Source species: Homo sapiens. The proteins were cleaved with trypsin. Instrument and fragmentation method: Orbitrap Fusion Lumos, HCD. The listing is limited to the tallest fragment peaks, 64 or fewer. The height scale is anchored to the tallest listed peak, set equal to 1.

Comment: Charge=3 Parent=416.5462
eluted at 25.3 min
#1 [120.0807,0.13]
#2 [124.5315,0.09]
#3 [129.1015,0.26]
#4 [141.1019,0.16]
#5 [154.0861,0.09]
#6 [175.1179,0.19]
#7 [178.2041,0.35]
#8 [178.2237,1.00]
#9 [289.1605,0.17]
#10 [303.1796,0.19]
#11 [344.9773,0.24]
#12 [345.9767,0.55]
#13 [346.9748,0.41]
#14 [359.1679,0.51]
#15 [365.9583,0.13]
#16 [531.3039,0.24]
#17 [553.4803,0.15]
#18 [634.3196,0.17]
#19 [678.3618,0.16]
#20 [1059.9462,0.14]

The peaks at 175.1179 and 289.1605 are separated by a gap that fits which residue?
The observed gap, 114.0426, agrees with the residue mass of asparagine (N), 114.0429.

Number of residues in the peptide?
A total of 9 residues.

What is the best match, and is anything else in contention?
RSDPNFK[+114.0429]NR [confident]

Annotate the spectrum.
| m/z | ion |
|---|---|
| 120.0807 | imm. F |
| 175.1179 | y1 |
| 289.1605 | y2 |
| 359.1679 | b3 |
| 531.3039 | y3 |
| 678.3618 | y4 |

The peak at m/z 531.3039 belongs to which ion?
At m/z 531.3039: y3, corresponding to the last 3 residues (KNR), charge 1+.

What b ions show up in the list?
b3.